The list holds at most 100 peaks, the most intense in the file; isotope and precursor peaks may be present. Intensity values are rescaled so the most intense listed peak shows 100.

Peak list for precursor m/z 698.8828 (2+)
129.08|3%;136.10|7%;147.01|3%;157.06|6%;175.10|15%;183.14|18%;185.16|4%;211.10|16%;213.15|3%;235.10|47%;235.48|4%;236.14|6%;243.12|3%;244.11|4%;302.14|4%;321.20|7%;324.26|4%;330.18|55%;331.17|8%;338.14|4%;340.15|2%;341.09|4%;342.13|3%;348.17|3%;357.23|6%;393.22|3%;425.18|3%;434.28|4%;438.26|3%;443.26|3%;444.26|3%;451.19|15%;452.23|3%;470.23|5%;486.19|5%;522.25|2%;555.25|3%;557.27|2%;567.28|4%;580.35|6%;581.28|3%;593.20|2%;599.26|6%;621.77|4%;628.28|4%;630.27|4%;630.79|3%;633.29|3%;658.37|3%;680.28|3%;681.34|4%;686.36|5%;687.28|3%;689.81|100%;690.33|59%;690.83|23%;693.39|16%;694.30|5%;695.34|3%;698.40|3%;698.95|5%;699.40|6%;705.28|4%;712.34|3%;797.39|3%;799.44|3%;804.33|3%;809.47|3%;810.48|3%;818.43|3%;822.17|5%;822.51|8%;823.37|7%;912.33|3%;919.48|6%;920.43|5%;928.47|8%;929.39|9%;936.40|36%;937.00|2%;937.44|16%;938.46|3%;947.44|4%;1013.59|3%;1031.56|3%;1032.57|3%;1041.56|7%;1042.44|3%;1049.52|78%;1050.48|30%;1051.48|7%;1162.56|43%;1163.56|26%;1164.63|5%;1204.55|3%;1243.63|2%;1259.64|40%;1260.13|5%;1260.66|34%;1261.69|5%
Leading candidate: HPLINELEIYR
Est. probability: 0.99
Modifications: none | Theoretical neutral mass: 1395.7510 Da | Share of listed intensity explained: 59% | Bonds covered: 9 of 10 | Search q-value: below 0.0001 | From protein: Homoserine dehydrogenase (Tery_4567, Q10W31) | Location: 28-38 | Neutral mass: 1395.751 Da
Assignments: y1 +R = 175.10; y2 +Y = 338.14; y3 +I = 451.19; y4 +E = 580.35; y5 +L = 693.39; y7 +NE = 936.40; y8 +I = 1049.52; y9 +L = 1162.56; y10 +P = 1259.64; b2 +HP = 235.10; b3 +L = 348.17; y1-H2O = 157.06; y2-NH3 = 321.20; y3-NH3 = 434.28; y6-H2O = 804.33; b3-H2O = 330.18; b4-H2O = 443.26; b5-H2O = 557.27; b6-H2O = 686.36; b7-H2O = 799.44; b8-H2O = 928.47; b8-NH3 = 929.39; b9-H2O = 1041.56; b10-H2O = 1204.55; p-H2O^2 = 689.81; imm. Y = 136.10; y3+i = 452.23; y5+i = 694.30; y8+i = 1050.48; y9+i = 1163.56

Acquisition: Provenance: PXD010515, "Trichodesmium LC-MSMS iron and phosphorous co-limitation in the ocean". Sample organism: Trichodesmium erythraeum IMS101. Sample details: strain: IMS101. enzyme=trypsin. For these measurements the instrument was Orbitrap Fusion. Expect fragment mass errors of up to 0.5 m/z.